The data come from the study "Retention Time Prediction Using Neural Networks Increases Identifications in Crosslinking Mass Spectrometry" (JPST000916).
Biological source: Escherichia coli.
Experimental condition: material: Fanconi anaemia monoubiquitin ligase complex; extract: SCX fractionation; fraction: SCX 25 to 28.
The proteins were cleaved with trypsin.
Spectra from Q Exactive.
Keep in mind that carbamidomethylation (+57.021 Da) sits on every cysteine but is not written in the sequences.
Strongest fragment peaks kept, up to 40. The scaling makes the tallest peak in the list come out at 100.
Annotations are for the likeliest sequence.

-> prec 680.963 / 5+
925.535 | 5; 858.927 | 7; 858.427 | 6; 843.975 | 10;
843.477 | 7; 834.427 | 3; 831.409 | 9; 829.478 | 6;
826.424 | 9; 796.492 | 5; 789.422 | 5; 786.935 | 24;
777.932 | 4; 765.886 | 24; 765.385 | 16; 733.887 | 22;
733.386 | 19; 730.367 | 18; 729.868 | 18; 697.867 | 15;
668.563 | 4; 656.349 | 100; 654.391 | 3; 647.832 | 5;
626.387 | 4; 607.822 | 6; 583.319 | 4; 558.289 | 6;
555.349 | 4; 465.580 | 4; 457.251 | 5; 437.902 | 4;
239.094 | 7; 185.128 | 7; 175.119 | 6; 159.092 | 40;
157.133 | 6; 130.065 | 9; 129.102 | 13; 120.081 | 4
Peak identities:
175.12  y1
457.25  y4
831.41  y7
558.29  y9++
607.82  y10++
656.35  y11++
437.90  y11+++
729.87  y12++
765.39  y13++
858.43  y14++
185.13  b2
555.35  b5
626.39  b6
796.49  b8
925.54  b9
786.94  b15++
843.48  b16++
647.83  y11-NH3++
697.87  y12-CH4SO++
733.39  y13-CH4SO++
826.42  y14-CH4SO++
777.93  b15-H2O++
157.13  a2
120.08  F immonium
159.09  W immonium
730.37  y12++ 13C
733.89  y13-CH4SO++ 13C
765.89  y13++ 13C
843.98  b16++ 13C
858.93  y14++ 13C
Putative peptide: ALLKEAGLEKGFSIDLWAM[+15.9949]PVQRPYNPNAR - confident
PTMs: oxidation on M19; Explained intensity: 88%; Taxon: Escherichia coli; Observed mass: 3399.779 Da; Residues the ladder does not order: A1-L2, L3-E5, G7-L8, K10-D15, Q22-R23, P24-N26, P27-A29